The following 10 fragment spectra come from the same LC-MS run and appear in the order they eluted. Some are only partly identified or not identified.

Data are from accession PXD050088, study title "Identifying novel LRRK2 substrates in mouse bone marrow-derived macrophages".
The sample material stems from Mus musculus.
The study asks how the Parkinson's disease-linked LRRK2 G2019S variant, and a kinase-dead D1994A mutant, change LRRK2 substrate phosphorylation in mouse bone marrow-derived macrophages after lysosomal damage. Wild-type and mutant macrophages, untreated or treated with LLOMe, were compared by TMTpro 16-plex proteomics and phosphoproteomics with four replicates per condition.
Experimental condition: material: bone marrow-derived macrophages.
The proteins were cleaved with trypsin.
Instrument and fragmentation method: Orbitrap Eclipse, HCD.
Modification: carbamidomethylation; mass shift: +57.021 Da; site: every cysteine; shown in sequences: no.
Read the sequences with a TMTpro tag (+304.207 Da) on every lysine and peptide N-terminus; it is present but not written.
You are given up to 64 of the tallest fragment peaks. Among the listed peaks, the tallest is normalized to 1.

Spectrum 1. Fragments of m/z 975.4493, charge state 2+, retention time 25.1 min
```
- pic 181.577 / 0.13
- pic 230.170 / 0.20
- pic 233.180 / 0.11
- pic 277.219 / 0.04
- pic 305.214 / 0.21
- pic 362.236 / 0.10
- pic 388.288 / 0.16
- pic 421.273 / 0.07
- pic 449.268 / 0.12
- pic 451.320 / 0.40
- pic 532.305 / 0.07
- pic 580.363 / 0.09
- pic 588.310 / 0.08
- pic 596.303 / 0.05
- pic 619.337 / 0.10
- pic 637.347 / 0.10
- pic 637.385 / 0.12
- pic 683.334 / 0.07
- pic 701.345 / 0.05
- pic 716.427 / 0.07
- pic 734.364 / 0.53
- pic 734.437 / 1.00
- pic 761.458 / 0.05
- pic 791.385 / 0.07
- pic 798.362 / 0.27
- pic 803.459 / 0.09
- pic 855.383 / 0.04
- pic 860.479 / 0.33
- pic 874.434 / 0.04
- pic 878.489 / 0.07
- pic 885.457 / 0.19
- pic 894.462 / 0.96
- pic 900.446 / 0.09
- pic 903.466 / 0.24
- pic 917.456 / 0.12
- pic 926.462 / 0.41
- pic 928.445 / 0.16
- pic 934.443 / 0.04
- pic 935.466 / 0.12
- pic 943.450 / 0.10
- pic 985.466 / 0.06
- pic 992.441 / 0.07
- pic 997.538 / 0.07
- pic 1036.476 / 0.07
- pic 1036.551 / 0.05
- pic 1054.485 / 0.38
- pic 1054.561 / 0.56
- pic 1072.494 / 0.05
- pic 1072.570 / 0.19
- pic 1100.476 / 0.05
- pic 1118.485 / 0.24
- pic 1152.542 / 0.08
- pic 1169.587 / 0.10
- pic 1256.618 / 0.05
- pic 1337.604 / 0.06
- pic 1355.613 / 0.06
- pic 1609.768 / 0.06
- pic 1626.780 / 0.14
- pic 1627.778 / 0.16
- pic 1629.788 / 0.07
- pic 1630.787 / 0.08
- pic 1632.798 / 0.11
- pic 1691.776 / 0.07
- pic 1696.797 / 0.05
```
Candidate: GSM[Oxidation]S[Phospho]N[Deamidated]GHGSPGEK (confidence 85%)
Annotation:
734.437	y4
1054.561	y8-H2O
926.462	p-H3PO4(2+)
451.320	y1
860.479	y6-H2O
1118.485	b9-H3PO4
305.214	tag ion
1072.570	y8
449.268	b2
637.385	y3
362.236	b1
1169.587	y9-H2O
943.450	p-CH4SO(2+)
803.459	y5-H2O
580.363	y2
878.489	y6
421.273	a2
997.538	y7-H2O
532.305	b3-CH4SO
716.427	y4-H2O
596.303	b3
1256.618	y10-H3PO4

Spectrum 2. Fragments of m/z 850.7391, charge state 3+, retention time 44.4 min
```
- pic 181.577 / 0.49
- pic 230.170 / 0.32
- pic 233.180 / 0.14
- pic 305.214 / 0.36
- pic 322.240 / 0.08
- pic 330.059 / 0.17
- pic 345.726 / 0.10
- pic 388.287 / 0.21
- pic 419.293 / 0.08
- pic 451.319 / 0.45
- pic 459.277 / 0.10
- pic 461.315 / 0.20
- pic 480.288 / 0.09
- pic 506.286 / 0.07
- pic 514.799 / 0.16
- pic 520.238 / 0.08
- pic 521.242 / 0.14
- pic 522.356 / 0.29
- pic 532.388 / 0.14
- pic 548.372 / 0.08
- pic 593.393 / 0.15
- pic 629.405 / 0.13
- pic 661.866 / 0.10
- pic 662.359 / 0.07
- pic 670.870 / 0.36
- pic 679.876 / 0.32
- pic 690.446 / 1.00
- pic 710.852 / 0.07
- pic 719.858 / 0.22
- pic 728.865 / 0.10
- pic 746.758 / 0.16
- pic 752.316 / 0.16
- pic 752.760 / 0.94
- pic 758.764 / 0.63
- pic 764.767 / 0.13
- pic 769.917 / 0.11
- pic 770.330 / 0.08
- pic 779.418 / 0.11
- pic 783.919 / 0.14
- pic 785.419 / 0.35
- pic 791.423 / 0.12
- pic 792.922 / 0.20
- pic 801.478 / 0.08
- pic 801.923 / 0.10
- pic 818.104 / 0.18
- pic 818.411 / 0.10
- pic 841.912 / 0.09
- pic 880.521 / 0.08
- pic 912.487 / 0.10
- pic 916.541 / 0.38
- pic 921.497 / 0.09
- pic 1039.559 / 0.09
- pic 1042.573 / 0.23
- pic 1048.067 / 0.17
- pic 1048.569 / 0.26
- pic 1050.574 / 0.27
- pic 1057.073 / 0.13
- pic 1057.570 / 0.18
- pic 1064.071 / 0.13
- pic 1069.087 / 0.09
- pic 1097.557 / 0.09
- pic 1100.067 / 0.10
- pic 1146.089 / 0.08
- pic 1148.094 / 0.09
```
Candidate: RVS[Phospho]SSRSVS[Phospho]GS[Phospho]PEPAAK (confidence 25%) or RVS[Phospho]SSRS[Phospho]VSGS[Phospho]PEPAAK (confidence 15%) or RVSSS[Phospho]RSVS[Phospho]GS[Phospho]PEPAAK (confidence 15%) or RVSS[Phospho]SRSVS[Phospho]GS[Phospho]PEPAAK (confidence 10%)
Annotation under the best match:
690.446	y4
451.319	y1
916.541	y6
305.214	tag ion
522.356	y2
461.315	b1
593.393	y3
532.388	a2
629.405	b3-H3PO4
345.726	y4(2+)
480.288	b6-H3PO4(2+)
801.478	y5-H2O

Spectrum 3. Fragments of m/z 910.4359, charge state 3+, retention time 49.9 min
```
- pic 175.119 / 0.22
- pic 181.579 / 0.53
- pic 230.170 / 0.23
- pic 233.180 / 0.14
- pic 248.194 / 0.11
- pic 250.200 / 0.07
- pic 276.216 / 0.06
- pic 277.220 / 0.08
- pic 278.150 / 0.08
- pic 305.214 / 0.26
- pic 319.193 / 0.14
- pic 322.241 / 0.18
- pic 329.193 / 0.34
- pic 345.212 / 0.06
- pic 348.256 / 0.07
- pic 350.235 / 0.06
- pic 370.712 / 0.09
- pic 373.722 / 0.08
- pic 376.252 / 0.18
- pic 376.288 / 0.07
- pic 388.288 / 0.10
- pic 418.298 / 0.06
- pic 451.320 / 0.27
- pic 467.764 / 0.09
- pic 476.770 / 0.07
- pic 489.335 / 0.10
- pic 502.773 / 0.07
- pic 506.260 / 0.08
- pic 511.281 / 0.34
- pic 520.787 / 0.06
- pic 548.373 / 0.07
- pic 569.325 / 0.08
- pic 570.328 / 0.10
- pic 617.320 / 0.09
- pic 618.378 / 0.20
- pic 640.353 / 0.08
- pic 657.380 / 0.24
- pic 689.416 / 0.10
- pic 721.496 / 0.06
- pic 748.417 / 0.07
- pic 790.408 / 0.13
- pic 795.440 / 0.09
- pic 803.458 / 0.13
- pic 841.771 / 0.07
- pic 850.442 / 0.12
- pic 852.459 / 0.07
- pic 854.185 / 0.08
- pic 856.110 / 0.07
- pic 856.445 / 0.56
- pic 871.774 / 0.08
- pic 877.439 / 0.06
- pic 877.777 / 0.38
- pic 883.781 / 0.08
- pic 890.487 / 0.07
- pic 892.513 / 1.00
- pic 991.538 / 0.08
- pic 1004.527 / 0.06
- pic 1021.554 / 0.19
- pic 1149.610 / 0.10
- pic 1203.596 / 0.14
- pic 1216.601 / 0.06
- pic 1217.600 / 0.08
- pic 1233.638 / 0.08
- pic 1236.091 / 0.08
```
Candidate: ALEAGGSTSAM[Oxidation]TPDSPPT[Phospho]PTQRR at M+1 (confidence 75%) or ALEAGGSTSAM[Oxidation]TPDS[Phospho]PPTPTQRR at M+1 (confidence 20%)
Annotation under the best match:
877.777	p-H3PO4(3+) M+1
511.281	y9-H3PO4(2+)
329.193	y5(2+)
305.214	tag ion
657.380	y5
175.119	y1
618.378	b3
1021.554	y9-H3PO4
376.252	b1
803.458	b6
689.416	b4
1149.610	b10
489.335	b2
467.764	y8-H3PO4(2+)
370.712	y6-H3PO4(2+)
617.320	y11-H3PO4(2+)
640.353	y5-NH3
1233.638	y11-H3PO4
991.538	b8
348.256	a1
890.487	b7
877.439	p-H3PO4(3+)

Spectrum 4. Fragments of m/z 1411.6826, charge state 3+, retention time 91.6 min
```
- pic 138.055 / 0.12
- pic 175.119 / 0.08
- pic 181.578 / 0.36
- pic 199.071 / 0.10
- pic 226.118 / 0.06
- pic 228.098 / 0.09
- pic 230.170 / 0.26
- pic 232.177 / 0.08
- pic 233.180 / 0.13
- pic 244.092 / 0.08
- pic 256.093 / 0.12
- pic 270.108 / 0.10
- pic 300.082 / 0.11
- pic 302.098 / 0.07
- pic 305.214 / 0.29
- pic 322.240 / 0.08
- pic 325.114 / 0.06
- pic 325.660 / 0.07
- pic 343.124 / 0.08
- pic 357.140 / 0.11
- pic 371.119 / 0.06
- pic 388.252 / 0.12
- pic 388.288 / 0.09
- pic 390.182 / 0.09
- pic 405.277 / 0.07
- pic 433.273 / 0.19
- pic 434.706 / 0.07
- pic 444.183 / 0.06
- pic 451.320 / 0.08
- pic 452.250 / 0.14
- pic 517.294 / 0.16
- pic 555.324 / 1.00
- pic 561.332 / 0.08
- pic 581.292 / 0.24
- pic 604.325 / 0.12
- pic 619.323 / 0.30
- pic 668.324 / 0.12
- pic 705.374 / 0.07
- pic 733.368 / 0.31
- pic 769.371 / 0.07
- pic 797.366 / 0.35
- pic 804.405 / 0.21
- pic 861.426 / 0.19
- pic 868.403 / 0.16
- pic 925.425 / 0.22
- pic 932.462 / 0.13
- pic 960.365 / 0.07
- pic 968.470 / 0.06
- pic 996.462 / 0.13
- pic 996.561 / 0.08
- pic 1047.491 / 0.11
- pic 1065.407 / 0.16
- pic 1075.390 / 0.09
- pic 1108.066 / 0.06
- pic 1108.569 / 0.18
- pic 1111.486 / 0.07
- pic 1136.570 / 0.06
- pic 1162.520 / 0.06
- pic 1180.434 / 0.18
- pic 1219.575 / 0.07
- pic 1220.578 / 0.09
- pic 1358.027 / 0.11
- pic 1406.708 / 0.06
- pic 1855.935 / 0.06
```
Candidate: QQEEEAAEPRPPT[Phospho]PAPLSPPPSAPTAPQPSGDPLM[Oxidation]SR at M+2 (confidence 25%) or QQEEEAAEPRPPTPAPLS[Phospho]PPPSAPTAPQPSGDPLM[Oxidation]SR at M+2 (confidence 25%)
Annotation under the best match:
555.324	y5-CH4SO
619.323	y5
305.214	tag ion
433.273	b1
1108.569	b18-H3PO4(2+) M+1
1220.578	b8 M+1
175.119	y1
561.332	b2
405.277	a1
1219.575	b8
1108.066	b18-H3PO4(2+)
1136.570	y11-CH4SO

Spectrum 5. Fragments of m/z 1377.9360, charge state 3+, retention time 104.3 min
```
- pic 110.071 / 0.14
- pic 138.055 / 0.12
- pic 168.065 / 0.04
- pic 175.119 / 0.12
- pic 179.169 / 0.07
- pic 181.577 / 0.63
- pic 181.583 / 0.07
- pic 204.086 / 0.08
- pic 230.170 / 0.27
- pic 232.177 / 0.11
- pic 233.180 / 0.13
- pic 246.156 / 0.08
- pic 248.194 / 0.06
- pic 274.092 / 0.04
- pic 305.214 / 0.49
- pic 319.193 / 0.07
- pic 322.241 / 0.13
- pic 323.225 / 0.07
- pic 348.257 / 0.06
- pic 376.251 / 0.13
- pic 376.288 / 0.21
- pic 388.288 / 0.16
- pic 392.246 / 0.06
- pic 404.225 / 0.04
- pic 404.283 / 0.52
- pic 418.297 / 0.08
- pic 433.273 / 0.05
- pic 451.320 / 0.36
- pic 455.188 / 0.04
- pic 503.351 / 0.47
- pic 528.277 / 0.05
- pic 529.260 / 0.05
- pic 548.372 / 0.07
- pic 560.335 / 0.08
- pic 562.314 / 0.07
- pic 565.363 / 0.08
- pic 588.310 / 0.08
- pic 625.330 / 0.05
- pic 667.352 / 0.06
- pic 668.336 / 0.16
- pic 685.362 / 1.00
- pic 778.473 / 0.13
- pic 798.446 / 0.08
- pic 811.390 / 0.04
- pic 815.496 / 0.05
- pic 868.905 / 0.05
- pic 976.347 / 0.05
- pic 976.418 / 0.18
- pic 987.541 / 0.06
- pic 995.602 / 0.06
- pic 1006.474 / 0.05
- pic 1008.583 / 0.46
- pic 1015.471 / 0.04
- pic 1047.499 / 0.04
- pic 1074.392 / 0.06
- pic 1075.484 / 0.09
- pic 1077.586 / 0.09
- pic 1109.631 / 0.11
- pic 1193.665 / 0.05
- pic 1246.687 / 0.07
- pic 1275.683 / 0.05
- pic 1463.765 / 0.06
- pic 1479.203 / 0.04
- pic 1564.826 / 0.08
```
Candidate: VVPSQGDS[Phospho]DSDTDSSQEENQVS[Phospho]EHTPLLPPSASAR at M+1 (confidence 20%) or VVPSQGDS[Phospho]DS[Phospho]DTDSSQEENQVSEHTPLLPPSASAR at M+1 (confidence 15%) or VVPSQGDS[Phospho]DSDTDS[Phospho]SQEENQVSEHTPLLPPSASAR at M+1 (confidence 10%) or VVPSQGDS[Phospho]DSDTDSS[Phospho]QEENQVSEHTPLLPPSASAR at M+1 (confidence 10%)
Annotation under the best match:
685.362	y7
404.283	b1
305.214	tag ion
503.351	b2
1008.583	y10
376.288	a1
668.336	y7-NH3
110.071	imm(H)
175.119	y1
1109.631	y11
246.156	y2
798.446	y8
588.310	y6
1246.687	y12
987.541	b7
667.352	y7-H2O
815.496	b5
404.225	y4

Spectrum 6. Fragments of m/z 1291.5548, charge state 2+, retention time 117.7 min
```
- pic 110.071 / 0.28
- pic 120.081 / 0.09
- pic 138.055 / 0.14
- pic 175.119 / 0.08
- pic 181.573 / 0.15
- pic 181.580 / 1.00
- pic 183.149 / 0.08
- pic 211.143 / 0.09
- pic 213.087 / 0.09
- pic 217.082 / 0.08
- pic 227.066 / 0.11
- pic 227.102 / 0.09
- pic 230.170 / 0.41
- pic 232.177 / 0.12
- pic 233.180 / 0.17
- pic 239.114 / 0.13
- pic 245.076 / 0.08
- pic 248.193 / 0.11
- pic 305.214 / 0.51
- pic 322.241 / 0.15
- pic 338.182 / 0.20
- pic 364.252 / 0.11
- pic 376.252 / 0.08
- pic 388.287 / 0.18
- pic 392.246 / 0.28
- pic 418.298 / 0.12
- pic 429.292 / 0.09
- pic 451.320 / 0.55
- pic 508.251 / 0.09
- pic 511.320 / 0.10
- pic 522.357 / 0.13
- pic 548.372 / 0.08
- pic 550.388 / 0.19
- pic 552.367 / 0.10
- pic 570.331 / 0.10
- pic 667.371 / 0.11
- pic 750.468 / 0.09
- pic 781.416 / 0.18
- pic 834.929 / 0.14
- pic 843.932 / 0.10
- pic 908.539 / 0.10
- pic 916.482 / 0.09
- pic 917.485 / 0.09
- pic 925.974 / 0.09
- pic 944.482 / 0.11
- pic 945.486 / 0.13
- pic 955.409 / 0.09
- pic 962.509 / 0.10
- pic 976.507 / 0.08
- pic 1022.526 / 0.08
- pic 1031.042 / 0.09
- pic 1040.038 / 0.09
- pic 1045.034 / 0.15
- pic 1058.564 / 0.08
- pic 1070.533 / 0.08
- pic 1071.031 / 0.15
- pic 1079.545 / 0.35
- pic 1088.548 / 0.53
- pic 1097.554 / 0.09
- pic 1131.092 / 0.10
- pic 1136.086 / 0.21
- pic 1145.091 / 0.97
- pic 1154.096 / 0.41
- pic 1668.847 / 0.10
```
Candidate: SFQNYIRQQS[Phospho]EIS[Phospho]THS[Phospho]I (confidence 20%) or SFQNYIRQQS[Phospho]EIST[Phospho]HS[Phospho]I (confidence 15%) or SFQNYIRQQSEIS[Phospho]T[Phospho]HS[Phospho]I (confidence 5%)
Annotation under the best match:
305.214	tag ion
392.246	b1
110.071	imm(H)
338.182	y3-H3PO4
781.416	b4
945.486	b5 M+1
944.482	b5
667.371	b3
364.252	a1
511.320	a2
120.081	imm(F)
917.485	a5 M+1
916.482	a5

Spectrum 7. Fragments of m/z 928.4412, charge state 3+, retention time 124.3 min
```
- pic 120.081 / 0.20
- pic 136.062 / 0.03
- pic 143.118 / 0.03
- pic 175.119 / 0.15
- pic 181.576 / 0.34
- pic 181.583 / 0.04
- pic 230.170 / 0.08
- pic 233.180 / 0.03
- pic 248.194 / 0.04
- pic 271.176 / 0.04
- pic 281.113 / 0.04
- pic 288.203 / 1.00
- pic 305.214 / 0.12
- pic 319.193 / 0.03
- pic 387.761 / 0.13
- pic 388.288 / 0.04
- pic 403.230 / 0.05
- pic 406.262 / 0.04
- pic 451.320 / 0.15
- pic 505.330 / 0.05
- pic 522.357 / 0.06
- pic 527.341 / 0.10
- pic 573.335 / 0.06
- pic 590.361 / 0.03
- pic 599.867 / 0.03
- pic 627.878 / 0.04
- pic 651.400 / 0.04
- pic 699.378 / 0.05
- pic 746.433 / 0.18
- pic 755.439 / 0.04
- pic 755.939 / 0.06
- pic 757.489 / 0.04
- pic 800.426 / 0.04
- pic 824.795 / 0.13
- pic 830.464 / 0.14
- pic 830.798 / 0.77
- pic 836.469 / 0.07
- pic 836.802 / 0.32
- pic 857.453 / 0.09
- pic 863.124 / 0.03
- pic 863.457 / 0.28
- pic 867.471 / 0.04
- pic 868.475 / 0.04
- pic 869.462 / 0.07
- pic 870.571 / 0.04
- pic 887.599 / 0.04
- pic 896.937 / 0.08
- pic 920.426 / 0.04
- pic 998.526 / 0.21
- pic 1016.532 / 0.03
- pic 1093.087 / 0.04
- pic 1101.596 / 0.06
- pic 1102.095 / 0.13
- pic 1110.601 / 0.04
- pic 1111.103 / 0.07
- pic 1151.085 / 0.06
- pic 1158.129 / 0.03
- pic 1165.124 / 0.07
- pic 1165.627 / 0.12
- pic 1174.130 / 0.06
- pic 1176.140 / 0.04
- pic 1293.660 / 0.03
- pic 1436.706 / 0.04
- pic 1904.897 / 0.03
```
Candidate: TVIRLPS[Phospho]GSGPAS[Phospho]PTTGS[Phospho]AVDIR (confidence 80%) or TVIRLPS[Phospho]GSGPAS[Phospho]PTT[Phospho]GSAVDIR (confidence 5%)
Annotation under the best match:
288.203	y2
998.526	y10-H3PO4
175.119	y1
387.761	b4(2+)
305.214	tag ion
527.341	b7-H3PO4(2+)
573.335	y5
403.230	y3
699.378	y7-H3PO4
505.330	b2
870.571	b5-NH3
271.176	y2-NH3
757.489	b4-NH3
406.262	b1
887.599	b5
800.426	y8-H3PO4
627.878	b10-H3PO4(2+)

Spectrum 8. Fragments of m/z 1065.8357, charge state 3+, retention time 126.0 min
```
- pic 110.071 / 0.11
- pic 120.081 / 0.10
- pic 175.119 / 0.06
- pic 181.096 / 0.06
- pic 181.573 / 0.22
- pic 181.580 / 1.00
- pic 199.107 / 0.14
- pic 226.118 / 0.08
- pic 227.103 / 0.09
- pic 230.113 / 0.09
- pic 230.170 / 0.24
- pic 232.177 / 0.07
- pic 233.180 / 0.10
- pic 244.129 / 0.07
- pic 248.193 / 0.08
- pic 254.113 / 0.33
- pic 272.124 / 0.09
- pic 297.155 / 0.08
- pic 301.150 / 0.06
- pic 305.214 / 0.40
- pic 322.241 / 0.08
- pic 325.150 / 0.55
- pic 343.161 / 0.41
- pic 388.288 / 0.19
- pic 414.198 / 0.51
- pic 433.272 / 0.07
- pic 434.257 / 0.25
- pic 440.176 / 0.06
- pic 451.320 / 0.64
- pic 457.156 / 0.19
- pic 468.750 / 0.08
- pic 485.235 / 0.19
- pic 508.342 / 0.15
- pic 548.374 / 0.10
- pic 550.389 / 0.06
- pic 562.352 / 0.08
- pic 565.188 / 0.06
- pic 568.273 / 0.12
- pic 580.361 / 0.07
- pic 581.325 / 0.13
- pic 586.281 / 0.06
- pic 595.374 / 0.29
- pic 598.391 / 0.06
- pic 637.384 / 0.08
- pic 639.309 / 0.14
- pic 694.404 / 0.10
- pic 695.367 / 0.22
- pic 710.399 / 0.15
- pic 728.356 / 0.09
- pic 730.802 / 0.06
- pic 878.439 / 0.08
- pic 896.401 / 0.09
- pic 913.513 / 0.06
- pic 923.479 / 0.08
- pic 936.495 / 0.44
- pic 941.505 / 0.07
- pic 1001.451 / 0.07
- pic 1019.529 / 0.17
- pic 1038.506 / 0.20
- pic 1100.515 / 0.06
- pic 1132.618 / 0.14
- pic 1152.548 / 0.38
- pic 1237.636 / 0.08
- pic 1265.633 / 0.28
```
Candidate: EFNLDDNIPEDDSGVLT[Phospho]PEDSGK at M+1 (confidence 99%)
Annotation:
451.320	y1
936.495	y6
343.161	internal NLD
305.214	tag ion
1152.548	b7
595.374	y3
1265.633	b8
434.257	b1
695.367	b3
1038.506	b6
457.156	internal PEDD
1019.529	y7-H3PO4
710.399	y4
508.342	y2
1132.618	y8-H3PO4
581.325	b2
120.081	imm(F)
728.356	y11-H2O(2+)
226.118	internal SGV-H2O
468.750	y6(2+)
923.479	b5
1237.636	a8
244.129	internal SGV

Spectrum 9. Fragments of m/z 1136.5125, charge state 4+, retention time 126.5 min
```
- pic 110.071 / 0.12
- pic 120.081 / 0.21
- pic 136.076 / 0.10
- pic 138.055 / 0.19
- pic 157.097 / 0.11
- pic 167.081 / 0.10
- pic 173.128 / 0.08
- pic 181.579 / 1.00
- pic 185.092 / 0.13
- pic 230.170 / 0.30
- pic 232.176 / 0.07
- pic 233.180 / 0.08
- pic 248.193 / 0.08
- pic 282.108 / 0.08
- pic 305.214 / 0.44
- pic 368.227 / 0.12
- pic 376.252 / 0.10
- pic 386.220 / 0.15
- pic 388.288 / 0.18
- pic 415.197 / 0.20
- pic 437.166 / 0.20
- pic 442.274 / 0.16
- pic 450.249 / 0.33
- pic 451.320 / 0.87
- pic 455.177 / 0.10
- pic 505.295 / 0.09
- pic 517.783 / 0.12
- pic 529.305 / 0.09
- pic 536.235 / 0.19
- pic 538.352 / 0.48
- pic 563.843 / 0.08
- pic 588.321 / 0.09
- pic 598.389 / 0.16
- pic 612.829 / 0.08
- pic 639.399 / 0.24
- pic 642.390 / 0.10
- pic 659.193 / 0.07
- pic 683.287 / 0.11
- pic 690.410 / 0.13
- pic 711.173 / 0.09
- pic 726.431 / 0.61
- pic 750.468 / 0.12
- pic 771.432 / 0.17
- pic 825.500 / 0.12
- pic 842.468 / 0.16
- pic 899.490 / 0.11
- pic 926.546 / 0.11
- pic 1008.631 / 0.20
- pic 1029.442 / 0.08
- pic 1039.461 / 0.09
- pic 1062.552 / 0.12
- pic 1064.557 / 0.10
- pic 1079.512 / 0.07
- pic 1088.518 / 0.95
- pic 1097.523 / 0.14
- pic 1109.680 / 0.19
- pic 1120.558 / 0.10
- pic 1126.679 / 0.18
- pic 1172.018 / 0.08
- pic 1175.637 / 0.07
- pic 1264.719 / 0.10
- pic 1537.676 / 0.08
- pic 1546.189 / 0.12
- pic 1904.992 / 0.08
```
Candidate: HSLEAGYICDAES[Phospho]DLDERVS[Phospho]DDDLDPSFTVSTSK at M+1 (confidence 55%) or HSLEAGYICDAES[Phospho]DLDERVSDDDLDPS[Phospho]FTVSTSK at M+1 (confidence 20%) or HSLEAGYICDAESDLDERVS[Phospho]DDDLDPS[Phospho]FTVSTSK at M+1 (confidence 15%)
Annotation under the best match:
451.320	y1
726.431	y4
538.352	y2
305.214	tag ion
450.249	b6(2+)
639.399	y3
120.081	imm(F)
771.432	b4
842.468	b5
442.274	b1
386.220	b4(2+)
1062.552	b7
825.500	y5
110.071	imm(H)
926.546	y6
899.490	b6
136.076	imm(Y)
642.390	b3
529.305	b2
588.321	b8(2+)
1175.637	b8

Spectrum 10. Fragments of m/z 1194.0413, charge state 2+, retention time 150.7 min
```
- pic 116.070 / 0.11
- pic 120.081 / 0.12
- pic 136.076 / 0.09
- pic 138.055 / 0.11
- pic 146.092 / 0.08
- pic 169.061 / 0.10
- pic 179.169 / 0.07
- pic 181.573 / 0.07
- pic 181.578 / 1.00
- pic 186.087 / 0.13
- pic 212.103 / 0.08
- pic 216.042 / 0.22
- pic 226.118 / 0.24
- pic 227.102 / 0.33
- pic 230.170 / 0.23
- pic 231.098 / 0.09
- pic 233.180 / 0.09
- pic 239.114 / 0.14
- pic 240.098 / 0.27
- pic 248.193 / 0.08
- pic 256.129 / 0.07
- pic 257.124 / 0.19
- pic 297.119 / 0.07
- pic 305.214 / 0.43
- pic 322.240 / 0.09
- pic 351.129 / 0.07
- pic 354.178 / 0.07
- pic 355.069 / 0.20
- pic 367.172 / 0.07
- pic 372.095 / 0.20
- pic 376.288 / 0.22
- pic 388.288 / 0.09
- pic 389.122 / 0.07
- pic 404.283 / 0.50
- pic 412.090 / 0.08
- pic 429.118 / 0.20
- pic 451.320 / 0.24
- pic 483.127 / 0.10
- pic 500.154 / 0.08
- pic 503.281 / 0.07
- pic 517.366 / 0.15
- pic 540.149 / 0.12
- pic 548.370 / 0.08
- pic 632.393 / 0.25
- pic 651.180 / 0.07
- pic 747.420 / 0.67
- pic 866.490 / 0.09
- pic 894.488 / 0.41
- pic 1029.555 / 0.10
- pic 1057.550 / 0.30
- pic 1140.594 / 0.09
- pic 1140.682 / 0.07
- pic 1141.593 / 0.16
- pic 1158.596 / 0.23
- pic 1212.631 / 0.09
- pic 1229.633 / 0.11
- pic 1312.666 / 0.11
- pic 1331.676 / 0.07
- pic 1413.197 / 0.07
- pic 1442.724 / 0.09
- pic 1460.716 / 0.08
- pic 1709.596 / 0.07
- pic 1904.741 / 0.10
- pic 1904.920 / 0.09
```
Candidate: VLDDFYTAT[Phospho]EGQYQQQP (confidence 80%) or VLDDFYTATEGQY[Phospho]QQQP (confidence 15%)
Annotation under the best match:
747.420	b4
404.283	b1
305.214	tag ion
894.488	b5
227.102	y2-NH3
1057.550	b6
632.393	b3
226.118	y2-H2O
1158.596	b7
376.288	a1
517.366	b2
120.081	imm(F)
1229.633	b8
116.070	y1
1312.666	b9-H3PO4
1029.555	a6
866.490	a5
136.076	imm(Y)
1140.594	b7-H2O
354.178	y3-H2O